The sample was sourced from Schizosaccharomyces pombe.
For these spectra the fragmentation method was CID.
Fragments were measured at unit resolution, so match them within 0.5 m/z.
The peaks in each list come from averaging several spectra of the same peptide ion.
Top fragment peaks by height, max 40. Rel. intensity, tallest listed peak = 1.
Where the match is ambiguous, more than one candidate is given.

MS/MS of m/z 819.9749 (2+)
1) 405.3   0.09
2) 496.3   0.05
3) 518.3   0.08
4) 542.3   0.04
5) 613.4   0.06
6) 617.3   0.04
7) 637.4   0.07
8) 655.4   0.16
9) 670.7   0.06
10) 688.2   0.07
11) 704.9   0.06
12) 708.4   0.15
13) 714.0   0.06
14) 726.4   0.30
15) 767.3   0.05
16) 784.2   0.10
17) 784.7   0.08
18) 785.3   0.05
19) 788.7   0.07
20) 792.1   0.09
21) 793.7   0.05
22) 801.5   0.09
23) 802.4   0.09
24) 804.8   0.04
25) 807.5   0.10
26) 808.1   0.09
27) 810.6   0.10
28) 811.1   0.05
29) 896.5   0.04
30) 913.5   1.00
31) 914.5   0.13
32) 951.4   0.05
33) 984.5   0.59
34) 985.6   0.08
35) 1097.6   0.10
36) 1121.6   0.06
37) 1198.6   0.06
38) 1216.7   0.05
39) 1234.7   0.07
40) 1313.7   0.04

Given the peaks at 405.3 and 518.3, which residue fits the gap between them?
Here the gap is 113.0, a match for leucine or isoleucine (L/I) with its residue mass of 113.1.

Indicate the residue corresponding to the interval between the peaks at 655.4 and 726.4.
For a gap of 71.0, the match is alanine (A), with residue mass 71.0.

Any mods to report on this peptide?
No, none to report.

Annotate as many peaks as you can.
405.3 -> y4+; 518.3 -> y5+; 617.3 -> y6+; 913.5 -> y9+; 984.5 -> y10+; 1097.6 -> y11+; 1198.6 -> y12+; 1313.7 -> y13+; 714.0 -> y14++; 542.3 -> b5+; 655.4 -> b6+; 726.4 -> b7+; 951.4 -> b9+; 1121.6 -> b11+; 1234.7 -> b12+; 896.5 -> y9-NH3+; 704.9 -> y14-H2O++; 637.4 -> b6-H2O+; 708.4 -> b7-H2O+; 1216.7 -> b12-H2O+; 811.1 -> precursor-H2O++; 914.5 -> y9+ isotope; 985.6 -> y10+ isotope

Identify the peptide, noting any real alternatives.
VLLDTLAPQAVISGNK
Estimated probability: 99%

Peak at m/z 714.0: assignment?
Identity of m/z 714.0: y14++ - the last 14 residues (LDTLAPQAVISGNK), charge 2+.

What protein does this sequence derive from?
Nucleoporin nup189 (nup189, Q9UTK4), residues 1681 to 1696.

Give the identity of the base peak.
Ion: y9+. m/z: 913.5. Corresponds to the last 9 residues (PQAVISGNK), charge 1+.